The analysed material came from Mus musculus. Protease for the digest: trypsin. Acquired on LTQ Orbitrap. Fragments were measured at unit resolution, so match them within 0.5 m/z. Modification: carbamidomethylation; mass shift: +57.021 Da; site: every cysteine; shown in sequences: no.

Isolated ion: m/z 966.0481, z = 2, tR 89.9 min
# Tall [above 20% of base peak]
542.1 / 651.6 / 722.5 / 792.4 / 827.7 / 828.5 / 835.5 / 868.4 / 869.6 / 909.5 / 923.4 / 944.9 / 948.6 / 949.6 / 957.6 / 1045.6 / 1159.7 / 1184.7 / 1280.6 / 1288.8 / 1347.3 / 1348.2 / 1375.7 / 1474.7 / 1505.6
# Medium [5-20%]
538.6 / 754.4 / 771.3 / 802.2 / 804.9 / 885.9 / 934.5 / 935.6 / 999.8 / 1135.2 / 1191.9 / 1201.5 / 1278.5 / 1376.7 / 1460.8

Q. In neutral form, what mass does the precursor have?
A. In daltons, 1930.082, from (m/z − 1.00728) × 2.

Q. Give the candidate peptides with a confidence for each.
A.
1. IVMLVSENPLLADAAALGK(+6) - almost certain

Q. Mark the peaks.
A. 651.6 = y7+, 722.5 = y8+, 754.4 = b7-H2O+, 835.5 = y9+, 868.4 = b8-H2O+, 909.5 = y18++, 948.6 = y10+, 949.6 = y10+ M+1, 1045.6 = y11+, 1159.7 = y12+, 1191.9 = b11-H2O+, 1280.6 = b12+, 1288.8 = y13+, 1375.7 = y14+, 1376.7 = y14+ M+1, 1474.7 = y15+